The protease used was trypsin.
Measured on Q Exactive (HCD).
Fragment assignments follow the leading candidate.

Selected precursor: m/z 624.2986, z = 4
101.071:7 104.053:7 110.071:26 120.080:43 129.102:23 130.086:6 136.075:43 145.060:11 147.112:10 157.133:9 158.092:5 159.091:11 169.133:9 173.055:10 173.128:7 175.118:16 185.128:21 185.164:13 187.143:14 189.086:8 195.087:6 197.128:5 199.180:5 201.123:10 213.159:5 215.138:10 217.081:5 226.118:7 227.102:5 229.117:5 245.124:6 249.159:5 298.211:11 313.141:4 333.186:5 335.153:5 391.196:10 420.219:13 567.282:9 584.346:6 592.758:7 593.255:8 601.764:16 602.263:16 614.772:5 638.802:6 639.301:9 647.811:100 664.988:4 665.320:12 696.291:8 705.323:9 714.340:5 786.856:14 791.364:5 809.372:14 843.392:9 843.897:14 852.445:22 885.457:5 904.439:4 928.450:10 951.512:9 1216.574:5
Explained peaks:
175.118 y1
333.186 y3
420.219 y4
567.282 y5
647.811 y11^2+
705.323 y12^2+
786.856 y13^2+
843.392 y14^2+
928.450 y16^2+
664.988 y17^3+
173.055 b2
696.291 b7
809.372 b8
158.092 y1-NH3
245.124 y2-NH3
638.802 y11-H2O^2+
639.301 y11-NH3^2+
791.364 b8-H2O
904.439 b9-H2O
145.060 a2
169.133 PV-CO internal
173.128 VT-CO internal
195.087 HG internal
197.128 PV internal
201.123 VT internal
104.053 imm M
110.071 imm H
120.080 imm F
136.075 imm Y
843.897 y14^2+ isotope
Top hit: N[Deamidated]GVTEHGIIYDPVRDEMFSASR
Certainty: 0.98
Calculated mass: 2493.1594 Da
Error: +2.3 ppm
Bonds covered: 12 of 21
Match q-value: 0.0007
Precursor neutral mass: 2493.165 Da
Order not shown by the fragments: N1-G2, V3-E5, P12-M17, A20-S21